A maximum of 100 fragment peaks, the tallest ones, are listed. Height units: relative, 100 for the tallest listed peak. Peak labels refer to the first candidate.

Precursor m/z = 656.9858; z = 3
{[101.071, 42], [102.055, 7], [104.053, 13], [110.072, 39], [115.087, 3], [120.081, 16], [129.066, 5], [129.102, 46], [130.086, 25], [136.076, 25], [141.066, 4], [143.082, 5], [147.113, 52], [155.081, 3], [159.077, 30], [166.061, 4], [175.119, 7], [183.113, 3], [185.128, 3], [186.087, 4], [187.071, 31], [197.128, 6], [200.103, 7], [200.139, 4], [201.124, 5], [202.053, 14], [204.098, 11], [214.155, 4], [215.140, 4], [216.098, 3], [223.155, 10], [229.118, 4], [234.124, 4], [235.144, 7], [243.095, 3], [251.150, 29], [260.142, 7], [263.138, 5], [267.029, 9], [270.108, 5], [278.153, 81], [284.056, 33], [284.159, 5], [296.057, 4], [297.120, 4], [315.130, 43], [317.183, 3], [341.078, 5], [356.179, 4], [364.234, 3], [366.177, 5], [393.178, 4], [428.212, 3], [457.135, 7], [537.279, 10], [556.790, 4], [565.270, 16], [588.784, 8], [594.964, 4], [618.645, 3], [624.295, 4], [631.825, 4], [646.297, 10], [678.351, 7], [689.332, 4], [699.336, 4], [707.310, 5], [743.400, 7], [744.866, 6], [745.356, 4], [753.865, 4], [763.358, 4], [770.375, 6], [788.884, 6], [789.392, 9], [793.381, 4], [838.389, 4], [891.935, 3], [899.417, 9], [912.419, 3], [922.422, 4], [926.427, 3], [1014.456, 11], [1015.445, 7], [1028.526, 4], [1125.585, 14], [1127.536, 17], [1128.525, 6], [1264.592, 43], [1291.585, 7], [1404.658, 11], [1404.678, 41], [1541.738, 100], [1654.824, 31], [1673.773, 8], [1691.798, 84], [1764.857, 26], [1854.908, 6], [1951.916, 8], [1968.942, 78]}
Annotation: imm. Q = 101.071, imm. E = 102.055, imm. M = 104.053, imm. H = 110.072, y1-H2O = 129.102, y1-NH3 = 130.086, y1 = 147.113, a2 = 159.077, internal-AI = 185.128, internal-GQ = 186.087, b2 = 187.071, internal-AQ = 200.103, internal-LD-CO = 201.124, internal-LH-CO = 223.155, internal-LD = 229.118, internal-LH = 251.150, y2-H2O = 260.142, y2 = 278.153, b3-H2O = 297.120, b3 = 315.130, internal-LHL = 364.234, internal-HLD = 366.177, y3 = 393.178, b4 = 428.212, a5 = 537.279, b5 = 565.270, y10²⁺ = 588.784, y15³⁺ = 594.964, y16³⁺ = 618.645, b11²⁺ = 631.825, y11²⁺ = 646.297, b6 = 678.351, y6 = 707.310, b14²⁺ = 788.884, b14²⁺ 13C = 789.392, b7 = 793.381, y15²⁺ = 891.935, b8 = 922.422, y11 = 1291.585, y12 = 1404.678, y13 = 1541.738, y14 = 1654.824, b15-H2O = 1673.773, b15 = 1691.798, y15-H2O = 1764.857, parent = 1968.942
Peptide matches:
1) DAQLHLDEAIRGQEDMK, probability 0.99
Mods: none; Calculated monoisotopic mass: 1967.9371 Da; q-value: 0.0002; Precursor neutral mass: 1967.936 Da; Stretches of unproven order: A9-R11, G12-E14

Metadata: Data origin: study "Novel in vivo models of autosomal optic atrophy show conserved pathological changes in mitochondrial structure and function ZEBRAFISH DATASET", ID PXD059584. The specimen is from Danio rerio. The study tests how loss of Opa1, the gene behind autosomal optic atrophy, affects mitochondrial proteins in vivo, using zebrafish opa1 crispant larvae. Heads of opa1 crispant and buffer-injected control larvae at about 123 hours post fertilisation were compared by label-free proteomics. Proteins were proteolysed with trypsin. The peptides were measured on Q Exactive. The peak lists were processed by MaxQuant, which moves fragments of known charge to their 1+ m/z.